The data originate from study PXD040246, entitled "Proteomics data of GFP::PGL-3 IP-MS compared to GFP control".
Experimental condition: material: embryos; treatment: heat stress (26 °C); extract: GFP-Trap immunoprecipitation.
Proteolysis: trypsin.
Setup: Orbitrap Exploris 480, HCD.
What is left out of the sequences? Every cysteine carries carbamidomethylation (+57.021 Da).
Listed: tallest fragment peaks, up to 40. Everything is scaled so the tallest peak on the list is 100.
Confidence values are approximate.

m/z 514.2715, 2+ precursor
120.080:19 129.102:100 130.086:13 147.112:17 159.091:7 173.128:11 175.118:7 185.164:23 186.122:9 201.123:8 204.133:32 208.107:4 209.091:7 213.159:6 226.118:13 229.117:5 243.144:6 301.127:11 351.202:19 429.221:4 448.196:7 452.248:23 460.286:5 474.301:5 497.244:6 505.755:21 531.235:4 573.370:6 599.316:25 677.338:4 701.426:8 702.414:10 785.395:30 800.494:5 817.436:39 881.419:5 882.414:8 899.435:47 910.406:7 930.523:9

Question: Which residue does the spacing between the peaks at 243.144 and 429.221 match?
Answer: Gap of 186.077 observed, consistent with residue mass 186.079 for tryptophan (W).

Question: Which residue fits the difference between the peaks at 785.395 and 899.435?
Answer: Peak-to-peak difference 114.040; matches asparagine (N), residue mass 114.043.

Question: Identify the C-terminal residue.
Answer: It is lysine (K).

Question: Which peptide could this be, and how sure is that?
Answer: KNWFTFGK, 0.99

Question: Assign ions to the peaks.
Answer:
120.080,imm F
129.102,y1-H2O+
130.086,y1-NH3+
147.112,y1+
159.091,imm W
186.122,y2-H2O+
204.133,y2+
226.118,b2-NH3+
243.144,b2+
301.127,internal NW
351.202,y3+
429.221,b3+
448.196,internal NWF
452.248,y4+
505.755,precursor-NH3++
599.316,y5+
677.338,b5+
785.395,y6+
881.419,b7+
882.414,y7-NH3+
899.435,y7+

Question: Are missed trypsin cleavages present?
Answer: The missed-cleavage count is 1, with no cut after K1.

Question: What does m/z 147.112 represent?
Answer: Ion y1+ is the peak at m/z 147.112: the last residue (K), charge 1+.

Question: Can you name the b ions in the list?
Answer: b2, b3, b5 and b7.